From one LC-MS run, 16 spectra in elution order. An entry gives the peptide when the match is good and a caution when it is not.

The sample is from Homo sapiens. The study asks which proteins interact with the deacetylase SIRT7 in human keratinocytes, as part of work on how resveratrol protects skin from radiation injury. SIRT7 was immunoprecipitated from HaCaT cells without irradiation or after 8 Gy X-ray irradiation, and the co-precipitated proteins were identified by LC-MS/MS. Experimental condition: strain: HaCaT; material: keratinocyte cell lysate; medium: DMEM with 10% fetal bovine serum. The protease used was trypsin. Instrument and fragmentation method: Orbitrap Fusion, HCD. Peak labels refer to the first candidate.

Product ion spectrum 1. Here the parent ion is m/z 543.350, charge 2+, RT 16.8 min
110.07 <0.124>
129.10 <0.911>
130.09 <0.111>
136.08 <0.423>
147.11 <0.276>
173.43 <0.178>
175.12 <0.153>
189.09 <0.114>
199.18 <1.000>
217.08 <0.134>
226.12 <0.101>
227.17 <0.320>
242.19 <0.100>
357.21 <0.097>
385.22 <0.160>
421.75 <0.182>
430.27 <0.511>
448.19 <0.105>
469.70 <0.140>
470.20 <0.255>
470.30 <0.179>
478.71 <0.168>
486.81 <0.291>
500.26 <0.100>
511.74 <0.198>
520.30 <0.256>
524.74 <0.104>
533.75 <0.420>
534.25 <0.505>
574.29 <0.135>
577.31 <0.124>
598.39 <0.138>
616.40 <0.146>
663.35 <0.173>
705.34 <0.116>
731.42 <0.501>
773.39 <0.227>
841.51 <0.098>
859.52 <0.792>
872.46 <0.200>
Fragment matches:
mz,ion
147.11,y1 +K
616.40,y5
731.42,y6 +D
859.52,y7 +K
430.27,y7++
486.81,y8++ +I
227.17,b2 +II
470.30,b4 +KD
129.10,y1-H2O
130.09,y1-NH3
598.39,y5-H2O
357.21,y6-H2O++
841.51,y7-H2O
421.75,y7-NH3++
199.18,a2
242.19,int IK
Potential peptides:
1) IIKDILKDK | near certain
Formula: C50H92N12O14
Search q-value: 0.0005

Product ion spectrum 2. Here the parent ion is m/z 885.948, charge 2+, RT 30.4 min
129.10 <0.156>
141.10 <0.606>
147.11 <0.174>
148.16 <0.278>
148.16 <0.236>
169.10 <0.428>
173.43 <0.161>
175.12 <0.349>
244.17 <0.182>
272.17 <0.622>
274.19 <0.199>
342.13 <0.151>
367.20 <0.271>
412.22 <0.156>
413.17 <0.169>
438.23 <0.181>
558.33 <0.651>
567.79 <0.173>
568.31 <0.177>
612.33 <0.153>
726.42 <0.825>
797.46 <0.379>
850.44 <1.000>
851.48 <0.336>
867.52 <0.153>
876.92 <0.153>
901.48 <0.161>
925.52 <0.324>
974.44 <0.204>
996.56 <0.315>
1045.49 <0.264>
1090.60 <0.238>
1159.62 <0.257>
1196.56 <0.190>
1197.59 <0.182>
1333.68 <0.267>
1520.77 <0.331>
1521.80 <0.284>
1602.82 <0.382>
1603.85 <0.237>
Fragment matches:
mz,ion
147.11,y1 +K
558.33,y5
726.42,y7 +PA
797.46,y8 +A
925.52,y10 +GA
996.56,y11 +A
1159.62,y12 +Y
1333.68,y13 +C[+71.0371]
1602.82,y16 +PTA
850.44,y17++ +P
169.10,b2 +AP
367.20,b4 +PT
438.23,b5 +A
974.44,b10
1045.49,b11 +A
129.10,y1-H2O
851.48,y9-NH3
141.10,a2
412.22,int PSQV
Potential peptides:
1) APPTAC[+71.0371]YAGAAPAPSQVK | very likely

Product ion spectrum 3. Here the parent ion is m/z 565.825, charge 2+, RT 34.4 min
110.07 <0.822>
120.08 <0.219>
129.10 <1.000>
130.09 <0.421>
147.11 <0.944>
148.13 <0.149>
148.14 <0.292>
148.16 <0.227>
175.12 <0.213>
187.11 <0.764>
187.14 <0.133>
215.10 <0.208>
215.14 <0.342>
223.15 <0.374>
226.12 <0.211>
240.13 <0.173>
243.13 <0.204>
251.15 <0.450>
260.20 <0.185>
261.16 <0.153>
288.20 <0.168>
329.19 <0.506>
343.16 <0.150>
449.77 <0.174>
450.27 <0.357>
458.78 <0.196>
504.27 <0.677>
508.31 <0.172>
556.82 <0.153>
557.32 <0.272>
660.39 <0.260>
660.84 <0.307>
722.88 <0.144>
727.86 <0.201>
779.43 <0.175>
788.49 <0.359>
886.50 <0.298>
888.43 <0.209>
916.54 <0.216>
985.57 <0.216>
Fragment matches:
mz,ion
147.11,y1 +K
260.20,y2 +L
660.39,y6
788.49,y7 +K
916.54,y8 +Q
458.78,y8++
508.31,y9++ +V
215.10,b2 +DV
343.16,b3 +Q
129.10,y1-H2O
130.09,y1-NH3
449.77,y8-H2O++
450.27,y8-NH3++
187.11,a2
556.82,prec-H2O++
Potential peptides:
1) DVQKELSALK | near certain
Formula: C49H87N13O17
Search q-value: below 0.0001

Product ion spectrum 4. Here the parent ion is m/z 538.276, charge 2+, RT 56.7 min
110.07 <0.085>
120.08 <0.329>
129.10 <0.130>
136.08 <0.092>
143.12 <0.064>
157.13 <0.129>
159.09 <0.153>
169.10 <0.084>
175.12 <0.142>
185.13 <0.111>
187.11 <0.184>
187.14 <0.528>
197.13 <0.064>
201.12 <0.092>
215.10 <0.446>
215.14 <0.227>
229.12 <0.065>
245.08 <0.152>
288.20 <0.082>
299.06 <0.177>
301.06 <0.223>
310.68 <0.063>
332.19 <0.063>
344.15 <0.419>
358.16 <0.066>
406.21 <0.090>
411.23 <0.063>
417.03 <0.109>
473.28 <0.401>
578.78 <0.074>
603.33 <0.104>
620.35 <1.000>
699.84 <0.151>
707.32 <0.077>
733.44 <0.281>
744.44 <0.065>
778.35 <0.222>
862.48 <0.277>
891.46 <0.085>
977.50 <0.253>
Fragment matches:
mz,ion
175.12,y1 +R
229.12,b2 +DL
201.12,a2
120.08,F immonium
Potential peptides:
1) DLAFEVPER | toss-up
Further peaks fit a co-eluting peptide: VDEIFGQLR, 2+, precursor 538.79. Ions: b2 215.10, y2 288.20, b3 344.15, y4 473.28, y5 620.35, y6 733.44, y7 862.48, y8 977.50

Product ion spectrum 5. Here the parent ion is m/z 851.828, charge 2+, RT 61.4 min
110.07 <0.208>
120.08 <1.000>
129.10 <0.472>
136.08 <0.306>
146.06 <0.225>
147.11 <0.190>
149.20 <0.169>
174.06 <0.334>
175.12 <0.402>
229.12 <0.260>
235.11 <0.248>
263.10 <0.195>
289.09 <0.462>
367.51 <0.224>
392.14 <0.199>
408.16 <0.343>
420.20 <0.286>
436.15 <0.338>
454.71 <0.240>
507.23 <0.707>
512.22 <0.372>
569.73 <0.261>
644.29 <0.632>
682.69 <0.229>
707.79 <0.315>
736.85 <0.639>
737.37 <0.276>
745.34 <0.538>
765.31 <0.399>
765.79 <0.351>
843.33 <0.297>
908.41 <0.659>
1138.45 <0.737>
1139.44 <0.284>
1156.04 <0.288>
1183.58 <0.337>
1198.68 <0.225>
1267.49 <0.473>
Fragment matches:
mz,ion
175.12,y1 +R
420.20,y3 +AC[+71.0371]
507.23,y4 +S
644.29,y5 +H
745.34,y6 +T
908.41,y7 +Y
454.71,y7++
512.22,y8++ +D
1138.45,y9 +D
569.73,y9++
1267.49,y10 +E
707.79,y11++ +F
765.31,y12++ +D
174.06,b1 +[+42.0106]-M
289.09,b2 +D
436.15,b3 +F
146.06,a1
408.16,a3
235.11,int DF-CO
263.10,int DF
110.07,H immonium
120.08,F immonium
136.08,Y immonium
Potential peptides:
1) [+42.0106]-MDFEDDYTHSAC[+71.0371]R | very likely

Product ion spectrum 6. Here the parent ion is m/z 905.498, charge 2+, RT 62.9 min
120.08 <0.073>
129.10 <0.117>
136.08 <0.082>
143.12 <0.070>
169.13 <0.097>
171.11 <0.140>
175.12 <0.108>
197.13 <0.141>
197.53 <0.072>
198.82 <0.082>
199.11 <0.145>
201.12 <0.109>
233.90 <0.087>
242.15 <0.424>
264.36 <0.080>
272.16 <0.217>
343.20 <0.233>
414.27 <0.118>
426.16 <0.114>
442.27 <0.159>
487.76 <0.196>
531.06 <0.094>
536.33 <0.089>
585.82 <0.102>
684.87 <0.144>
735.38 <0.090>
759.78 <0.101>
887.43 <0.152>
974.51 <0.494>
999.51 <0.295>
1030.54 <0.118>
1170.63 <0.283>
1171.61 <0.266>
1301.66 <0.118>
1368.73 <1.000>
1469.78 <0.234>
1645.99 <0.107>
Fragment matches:
mz,ion
175.12,y1 +R
1368.73,y11
684.87,y11++
1469.78,y12 +T
171.11,b2 +VA
442.27,b5 +VAT
143.12,a2
414.27,a5
242.15,int AVA
272.16,int VAT
343.20,int AVAT
Potential peptides:
1) VAVATLTHEQMIDLLR | very likely
Formula: C79H136N22O24S
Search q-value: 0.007

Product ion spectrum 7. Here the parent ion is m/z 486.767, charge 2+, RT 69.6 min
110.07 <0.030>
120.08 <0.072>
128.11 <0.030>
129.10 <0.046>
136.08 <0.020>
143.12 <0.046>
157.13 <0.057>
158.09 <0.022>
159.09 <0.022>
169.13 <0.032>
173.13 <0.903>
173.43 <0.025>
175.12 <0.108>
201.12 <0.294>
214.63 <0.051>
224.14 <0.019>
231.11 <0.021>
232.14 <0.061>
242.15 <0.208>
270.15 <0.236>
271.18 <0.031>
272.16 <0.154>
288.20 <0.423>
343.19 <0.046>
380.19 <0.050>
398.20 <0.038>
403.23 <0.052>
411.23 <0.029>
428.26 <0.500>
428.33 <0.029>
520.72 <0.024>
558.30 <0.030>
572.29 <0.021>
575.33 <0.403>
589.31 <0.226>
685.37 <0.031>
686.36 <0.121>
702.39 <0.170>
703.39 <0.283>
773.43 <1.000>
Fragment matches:
mz,ion
175.12,y1 +R
288.20,y2 +L
575.33,y4 +C[+71.0371]L
703.39,y5 +Q
270.15,b3 +TAP
398.20,b4 +Q
158.09,y1-NH3
271.18,y2-NH3
558.30,y4-NH3
686.36,y5-NH3
380.19,b4-H2O
242.15,a3
Potential peptides:
1) TAPQC[+71.0371]LLR | very likely

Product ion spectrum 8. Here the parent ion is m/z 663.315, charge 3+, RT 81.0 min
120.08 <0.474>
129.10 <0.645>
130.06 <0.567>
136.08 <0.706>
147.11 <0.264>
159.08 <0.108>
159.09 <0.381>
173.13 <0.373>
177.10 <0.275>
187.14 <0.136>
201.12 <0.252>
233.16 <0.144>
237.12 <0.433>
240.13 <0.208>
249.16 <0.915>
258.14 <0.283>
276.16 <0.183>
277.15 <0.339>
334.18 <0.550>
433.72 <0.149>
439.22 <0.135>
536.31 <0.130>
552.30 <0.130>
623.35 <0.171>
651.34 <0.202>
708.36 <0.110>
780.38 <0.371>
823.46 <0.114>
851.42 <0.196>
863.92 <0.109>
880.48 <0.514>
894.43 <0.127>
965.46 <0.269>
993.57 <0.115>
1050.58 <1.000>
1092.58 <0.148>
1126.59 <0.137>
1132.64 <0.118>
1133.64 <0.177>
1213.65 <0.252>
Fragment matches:
mz,ion
147.11,y1 +K
276.16,y2 +E
536.31,y4 +FL
651.34,y5 +D
780.38,y6 +E
851.42,y7 +A
965.46,y8 +N
708.36,b6
894.43,b7 +W
129.10,y1-H2O
258.14,y2-H2O
237.12,a2
120.08,F immonium
136.08,Y immonium
159.09,W immonium
Potential peptides:
1) TYKIDSWENAEDFLEK | near certain
Formula: C90H130N20O31
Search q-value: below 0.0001

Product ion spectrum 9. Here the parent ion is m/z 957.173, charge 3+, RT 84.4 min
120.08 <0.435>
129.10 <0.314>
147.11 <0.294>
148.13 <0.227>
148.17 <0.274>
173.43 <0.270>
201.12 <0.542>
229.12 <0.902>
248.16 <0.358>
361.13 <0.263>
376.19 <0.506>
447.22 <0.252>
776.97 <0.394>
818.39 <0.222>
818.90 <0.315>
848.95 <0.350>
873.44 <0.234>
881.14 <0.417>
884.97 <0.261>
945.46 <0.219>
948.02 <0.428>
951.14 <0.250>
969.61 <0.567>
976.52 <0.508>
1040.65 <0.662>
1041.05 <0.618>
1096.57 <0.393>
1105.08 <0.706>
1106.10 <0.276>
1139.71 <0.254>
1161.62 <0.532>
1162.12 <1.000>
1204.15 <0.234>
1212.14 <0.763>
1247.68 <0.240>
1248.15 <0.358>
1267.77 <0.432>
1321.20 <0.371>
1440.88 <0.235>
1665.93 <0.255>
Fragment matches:
mz,ion
147.11,y1 +K
848.95,y15++
976.52,y18++ +ALA
1041.05,y19++ +E
1105.08,y20++ +Q
1161.62,y21++ +L
1212.14,y22++ +T
1247.68,y23++ +A
1321.20,y24++ +F
881.14,y24+++
229.12,b2 +VE
376.19,b3 +F
447.22,b4 +A
129.10,y1-H2O
1096.57,y20-NH3++
201.12,a2
120.08,F immonium
1162.12,y21++ M+1
Potential peptides:
1) VEFATLQEALAHALTEKEGKDQELAK | very likely
Formula: C126H205N33O43
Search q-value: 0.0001

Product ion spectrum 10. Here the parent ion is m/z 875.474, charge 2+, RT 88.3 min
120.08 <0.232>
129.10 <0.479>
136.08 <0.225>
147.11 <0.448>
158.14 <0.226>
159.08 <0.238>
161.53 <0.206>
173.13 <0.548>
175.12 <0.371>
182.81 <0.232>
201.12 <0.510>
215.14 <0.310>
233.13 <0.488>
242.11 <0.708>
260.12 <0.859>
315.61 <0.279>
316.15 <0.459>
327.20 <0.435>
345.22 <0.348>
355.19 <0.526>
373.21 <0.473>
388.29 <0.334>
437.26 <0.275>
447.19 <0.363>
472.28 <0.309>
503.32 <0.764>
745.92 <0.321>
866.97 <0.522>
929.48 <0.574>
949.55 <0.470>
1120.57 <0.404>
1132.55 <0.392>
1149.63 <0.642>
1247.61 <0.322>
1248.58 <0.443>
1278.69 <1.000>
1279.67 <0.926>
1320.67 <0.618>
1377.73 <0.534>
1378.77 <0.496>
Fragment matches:
mz,ion
147.11,y1 +K
388.29,y3 +KI
503.32,y4 +D
949.55,y7 +FWI
1149.63,y9 +EA
1278.69,y10 +E
1377.73,y11 +V
745.92,y12++ +L
159.08,b2 +TG
260.12,b3 +T
373.21,b4 +L
472.28,b5 +V
129.10,y1-H2O
242.11,b3-H2O
355.19,b4-H2O
866.97,prec-NH3++
215.14,int TL
120.08,F immonium
Potential peptides:
1) TGTLVEEAFWIDKIK | near certain
Formula: C82H128N18O24
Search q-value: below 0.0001

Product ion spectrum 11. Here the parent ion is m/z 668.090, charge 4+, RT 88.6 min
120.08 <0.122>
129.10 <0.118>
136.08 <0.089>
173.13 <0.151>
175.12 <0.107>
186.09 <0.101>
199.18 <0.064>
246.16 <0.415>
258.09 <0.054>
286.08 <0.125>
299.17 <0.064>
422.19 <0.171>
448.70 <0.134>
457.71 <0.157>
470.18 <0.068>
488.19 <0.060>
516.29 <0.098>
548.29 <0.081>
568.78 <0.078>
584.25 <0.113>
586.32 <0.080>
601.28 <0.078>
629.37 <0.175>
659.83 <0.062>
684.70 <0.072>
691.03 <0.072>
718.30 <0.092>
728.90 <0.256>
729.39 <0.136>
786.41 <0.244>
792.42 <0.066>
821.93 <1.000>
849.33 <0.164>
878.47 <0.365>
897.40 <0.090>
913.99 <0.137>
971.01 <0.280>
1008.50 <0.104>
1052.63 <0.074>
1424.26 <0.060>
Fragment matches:
mz,ion
175.12,y1 +R
246.16,y2 +A
728.90,y13++
786.41,y14++ +D
821.93,y15++ +A
548.29,y15+++
878.47,y16++ +I
913.99,y17++ +A
971.01,y18++ +N
488.19,b4
601.28,b5 +L
286.08,b2-NH3
470.18,b4-H2O
584.25,b5-NH3
897.40,b8-NH3
186.09,int AN
299.17,int ANL
Potential peptides:
1) QC[+71.0371]ANLQNAIADAEQRGELALKDAR | very likely

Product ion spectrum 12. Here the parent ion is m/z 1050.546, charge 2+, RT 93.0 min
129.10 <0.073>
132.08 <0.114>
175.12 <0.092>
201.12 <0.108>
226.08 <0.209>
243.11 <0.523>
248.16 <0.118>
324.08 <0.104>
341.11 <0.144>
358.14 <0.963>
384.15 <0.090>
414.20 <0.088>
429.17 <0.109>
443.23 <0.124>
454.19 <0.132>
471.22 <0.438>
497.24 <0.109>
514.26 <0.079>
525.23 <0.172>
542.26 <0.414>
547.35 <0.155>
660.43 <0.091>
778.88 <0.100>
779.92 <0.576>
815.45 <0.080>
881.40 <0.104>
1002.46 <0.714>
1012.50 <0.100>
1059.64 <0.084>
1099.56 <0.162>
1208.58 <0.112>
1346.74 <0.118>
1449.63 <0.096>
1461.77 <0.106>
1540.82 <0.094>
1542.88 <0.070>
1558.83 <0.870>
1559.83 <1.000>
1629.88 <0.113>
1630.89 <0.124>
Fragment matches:
mz,ion
175.12,y1 +R
1558.83,y12
779.92,y12++
1629.88,y13 +A
815.45,y13++
471.22,b4
542.26,b5 +A
1540.82,y12-H2O
226.08,b2-H2O
454.19,b4-NH3
525.23,b5-NH3
443.23,a4
514.26,a5
1559.83,y12 M+1
1630.89,y13 M+1
Potential peptides:
1) ENINAFPQEIRQDLEKR | toss-up

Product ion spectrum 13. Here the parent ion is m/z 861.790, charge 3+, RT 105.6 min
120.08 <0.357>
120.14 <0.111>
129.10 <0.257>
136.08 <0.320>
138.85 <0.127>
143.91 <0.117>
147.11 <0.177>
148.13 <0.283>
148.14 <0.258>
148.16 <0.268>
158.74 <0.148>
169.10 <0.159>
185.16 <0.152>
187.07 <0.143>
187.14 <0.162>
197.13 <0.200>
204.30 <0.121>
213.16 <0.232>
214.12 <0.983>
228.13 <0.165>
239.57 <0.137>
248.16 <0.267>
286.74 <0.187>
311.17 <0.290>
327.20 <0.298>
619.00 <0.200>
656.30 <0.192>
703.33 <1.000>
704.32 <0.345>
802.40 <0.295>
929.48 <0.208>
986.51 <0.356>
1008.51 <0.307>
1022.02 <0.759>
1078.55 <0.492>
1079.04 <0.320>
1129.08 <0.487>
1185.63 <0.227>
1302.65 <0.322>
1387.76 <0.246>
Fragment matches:
mz,ion
147.11,y1 +K
248.16,y2 +T
703.33,y6
802.40,y7 +V
1302.65,y12
986.51,y18++
1022.02,y19++ +A
1078.55,y20++ +L
1129.08,y21++ +T
1185.63,y22++ +L
214.12,b2 +VN
327.20,b3 +L
129.10,y1-H2O
187.07,int AD
197.13,int VP
228.13,int NL
311.17,int VPN
Potential peptides:
1) VNLTLADLEQLAGSDLKVPNEDTK | very likely
Formula: C111H187N29O41
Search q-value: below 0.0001

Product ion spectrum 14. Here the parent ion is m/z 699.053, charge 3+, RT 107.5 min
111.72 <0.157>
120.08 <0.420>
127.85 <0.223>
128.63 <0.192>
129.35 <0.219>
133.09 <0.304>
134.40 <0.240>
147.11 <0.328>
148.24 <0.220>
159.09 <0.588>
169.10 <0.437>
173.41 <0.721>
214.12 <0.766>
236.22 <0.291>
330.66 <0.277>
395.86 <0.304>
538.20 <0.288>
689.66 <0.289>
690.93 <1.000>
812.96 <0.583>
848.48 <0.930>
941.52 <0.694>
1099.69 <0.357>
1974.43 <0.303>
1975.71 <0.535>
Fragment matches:
mz,ion
147.11,y1 +K
1099.69,y9
690.93,y12++ +PAL
812.96,y14++ +ED
848.48,y15++ +A
941.52,y16++ +W
214.12,b2 +VN
169.10,int PA
159.09,W immonium
Potential peptides:
1) VNWAEDPALKEIVLQLEK | very likely
Formula: C96H155N23O29
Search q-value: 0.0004

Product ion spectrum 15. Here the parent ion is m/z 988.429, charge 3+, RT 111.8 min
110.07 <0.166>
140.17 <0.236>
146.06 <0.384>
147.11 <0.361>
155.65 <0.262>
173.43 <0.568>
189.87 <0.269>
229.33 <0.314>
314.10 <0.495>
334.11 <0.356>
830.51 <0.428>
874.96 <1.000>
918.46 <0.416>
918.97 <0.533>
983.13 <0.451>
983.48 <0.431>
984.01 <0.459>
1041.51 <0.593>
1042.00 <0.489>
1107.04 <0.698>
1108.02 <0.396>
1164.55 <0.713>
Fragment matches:
mz,ion
147.11,y1 +K
874.96,y14++
918.46,y15++ +S
984.01,y16++ +M
1041.51,y17++ +D
1107.04,y18++ +M
1164.55,y19++ +D
146.06,a1
334.11,int DSM
Potential peptides:
1) [+42.0106]-MEDSMDMDMSPLRPQNYLFGC[+71.0371]ELK | very likely

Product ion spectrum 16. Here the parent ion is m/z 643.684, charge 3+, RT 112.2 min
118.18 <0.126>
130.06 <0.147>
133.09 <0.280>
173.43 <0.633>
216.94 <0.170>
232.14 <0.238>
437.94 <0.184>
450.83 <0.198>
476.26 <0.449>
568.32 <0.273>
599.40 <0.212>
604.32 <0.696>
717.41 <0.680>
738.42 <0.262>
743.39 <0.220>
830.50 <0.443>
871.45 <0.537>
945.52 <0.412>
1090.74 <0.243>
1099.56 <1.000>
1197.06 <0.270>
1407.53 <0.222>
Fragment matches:
mz,ion
232.14,y2 +GR
476.26,y4 +ML
604.32,y5 +Q
717.41,y6 +L
830.50,y7 +I
945.52,y8 +D
743.39,b6
871.45,b8 +GA
1099.56,b10 +LD
Potential peptides:
1) GRWTELGALDILQMLGR | near certain
Formula: C85H141N25O24S
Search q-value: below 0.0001